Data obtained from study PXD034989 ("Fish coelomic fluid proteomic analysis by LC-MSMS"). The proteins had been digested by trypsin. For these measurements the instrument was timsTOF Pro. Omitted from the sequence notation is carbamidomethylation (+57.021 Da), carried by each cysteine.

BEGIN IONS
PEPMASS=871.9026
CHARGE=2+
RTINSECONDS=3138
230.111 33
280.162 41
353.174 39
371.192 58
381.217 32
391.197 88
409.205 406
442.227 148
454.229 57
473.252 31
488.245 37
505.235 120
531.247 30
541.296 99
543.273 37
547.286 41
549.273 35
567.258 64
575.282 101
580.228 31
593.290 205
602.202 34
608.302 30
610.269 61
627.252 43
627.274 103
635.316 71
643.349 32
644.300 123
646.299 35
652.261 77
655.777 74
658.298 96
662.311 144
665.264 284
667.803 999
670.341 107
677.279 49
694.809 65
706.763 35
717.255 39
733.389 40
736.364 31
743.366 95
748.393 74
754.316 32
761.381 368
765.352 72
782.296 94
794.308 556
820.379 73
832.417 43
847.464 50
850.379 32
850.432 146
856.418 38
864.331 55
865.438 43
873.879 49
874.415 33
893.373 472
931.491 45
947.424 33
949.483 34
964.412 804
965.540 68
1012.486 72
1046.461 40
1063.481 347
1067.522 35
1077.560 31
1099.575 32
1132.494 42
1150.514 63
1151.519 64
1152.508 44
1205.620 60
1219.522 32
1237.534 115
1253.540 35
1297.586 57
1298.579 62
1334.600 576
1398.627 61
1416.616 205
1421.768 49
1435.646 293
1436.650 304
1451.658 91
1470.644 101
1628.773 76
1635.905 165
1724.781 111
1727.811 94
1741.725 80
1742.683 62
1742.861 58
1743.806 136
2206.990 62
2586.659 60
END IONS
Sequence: (-17.03)-QPVTPSSVAVQCSEDR
Match probability: 99%
Molecular formula: C71H115N21O28S; Backbone bonds with an ion: 9 of 15; Order not shown by the fragments: Q1-V3, C12-R16
Labelled peaks: a3 = 280.16 | internal PSSV = 371.19 | b4-18 = 391.20 | b4 = 409.21 | internal PSSVA = 442.23 | b5-18 = 488.25 | internal PSSVAV = 541.30 | b6-18 = 575.28 | b6 = 593.29 | y11-18(2+) = 610.27 | b7-18 = 662.31 | y12(2+) = 667.80 | b8-18 = 761.38 | y6 = 794.31 | b9-18 = 832.42 | b9 = 850.43 | y7 = 893.37 | b10-18 = 931.49 | b10 = 949.48 | y8 = 964.41 | y9-17 = 1046.46 | y9 = 1063.48 | b11 = 1077.56 | y10-18 = 1132.49 | y10 = 1150.51 | y10 isotope = 1151.52 | y11-18 = 1219.52 | y11 = 1237.53 | y12 = 1334.60 | y13 = 1435.65 | b14-17 = 1436.65